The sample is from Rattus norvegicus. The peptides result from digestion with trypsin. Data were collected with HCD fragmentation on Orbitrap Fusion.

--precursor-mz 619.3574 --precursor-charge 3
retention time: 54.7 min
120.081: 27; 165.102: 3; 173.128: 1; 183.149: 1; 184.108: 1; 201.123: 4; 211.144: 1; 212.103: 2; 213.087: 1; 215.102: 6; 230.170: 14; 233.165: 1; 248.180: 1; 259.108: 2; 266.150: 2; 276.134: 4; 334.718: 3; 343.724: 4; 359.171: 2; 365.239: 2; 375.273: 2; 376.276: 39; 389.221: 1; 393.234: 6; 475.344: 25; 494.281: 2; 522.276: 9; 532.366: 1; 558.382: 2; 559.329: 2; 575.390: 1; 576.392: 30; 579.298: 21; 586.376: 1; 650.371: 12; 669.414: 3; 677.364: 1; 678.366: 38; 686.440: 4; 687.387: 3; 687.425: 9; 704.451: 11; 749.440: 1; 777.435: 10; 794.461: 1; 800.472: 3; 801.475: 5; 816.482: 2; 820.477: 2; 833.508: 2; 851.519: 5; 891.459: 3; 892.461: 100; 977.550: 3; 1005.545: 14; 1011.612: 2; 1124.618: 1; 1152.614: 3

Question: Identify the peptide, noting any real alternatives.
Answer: [TMT6plex]-YEGVVDIFQTVK[TMT6plex]
Match probability: 99%

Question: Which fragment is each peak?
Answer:
892.46 → b6
376.28 → y1
678.37 → b4
576.39 → y3
120.08 → F immonium
475.34 → y2
579.30 → b3
230.17 → whole tag
1005.55 → b7
650.37 → a4
704.45 → y4
777.44 → b5
522.28 → b2
687.43 → y4-NH3
393.23 → b1
215.10 → internal VD
851.52 → y5
686.44 → y4-H2O
276.13 → internal FQ
343.72 → y4-H2O++
201.12 → internal TV
1152.61 → b8
977.55 → a7
365.24 → a1
558.38 → y3-H2O
833.51 → y5-H2O
494.28 → a2
749.44 → a5
173.13 → internal TV-CO
1124.62 → a8
389.22 → internal IFQ

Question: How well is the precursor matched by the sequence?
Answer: The mass error is +0.4 ppm, as the calculated m/z is 619.3572.